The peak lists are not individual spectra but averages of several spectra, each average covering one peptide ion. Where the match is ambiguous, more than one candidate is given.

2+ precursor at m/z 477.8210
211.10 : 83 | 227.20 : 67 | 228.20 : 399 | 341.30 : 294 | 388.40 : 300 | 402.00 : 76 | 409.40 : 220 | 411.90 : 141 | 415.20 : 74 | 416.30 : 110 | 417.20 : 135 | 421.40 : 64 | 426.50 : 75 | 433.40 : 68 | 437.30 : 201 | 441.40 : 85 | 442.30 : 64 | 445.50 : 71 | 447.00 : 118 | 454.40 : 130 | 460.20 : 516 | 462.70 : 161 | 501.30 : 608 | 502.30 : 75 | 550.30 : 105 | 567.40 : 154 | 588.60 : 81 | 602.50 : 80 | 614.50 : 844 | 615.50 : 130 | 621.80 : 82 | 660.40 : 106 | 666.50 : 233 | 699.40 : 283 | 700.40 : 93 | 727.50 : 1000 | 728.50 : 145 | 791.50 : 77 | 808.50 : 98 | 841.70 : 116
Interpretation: LNLLIIQK
Confidence: 99%
Molecular formula: C45H83N11O11
Calculated mass: 953.6274 Da
Matched intensity: 63%
Organism: Schizosaccharomyces pombe
Stretches of unproven order: I6-Q7
What each peak is:
211.10 : 83 "b2-NH3" | 227.20 : 67 "?" | 228.20 : 399 "b2" | 341.30 : 294 "b3" | 388.40 : 300 "y3" | 402.00 : 76 "?" | 409.40 : 220 "?" | 411.90 : 141 "?" | 415.20 : 74 "?" | 416.30 : 110 "?" | 417.20 : 135 "?" | 421.40 : 64 "y7++" | 426.50 : 75 "a4" | 433.40 : 68 "?" | 437.30 : 201 "b4-NH3" | 441.40 : 85 "?" | 442.30 : 64 "?" | 445.50 : 71 "?" | 447.00 : 118 "?" | 454.40 : 130 "b4" | 460.20 : 516 "?" | 462.70 : 161 "?" | 501.30 : 608 "y4" | 502.30 : 75 "y4 iso1" | 550.30 : 105 "b5-NH3" | 567.40 : 154 "b5" | 588.60 : 81 "?" | 602.50 : 80 "?" | 614.50 : 844 "y5" | 615.50 : 130 "y5 iso1" | 621.80 : 82 "?" | 660.40 : 106 "?" | 666.50 : 233 "?" | 699.40 : 283 "?" | 700.40 : 93 "?" | 727.50 : 1000 "y6" | 728.50 : 145 "y6 iso1" | 791.50 : 77 "b7-NH3" | 808.50 : 98 "b7" | 841.70 : 116 "y7"

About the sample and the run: The sample was sourced from Schizosaccharomyces pombe. Fragmentation mode: CID. Expect fragment mass errors of up to 0.5 m/z.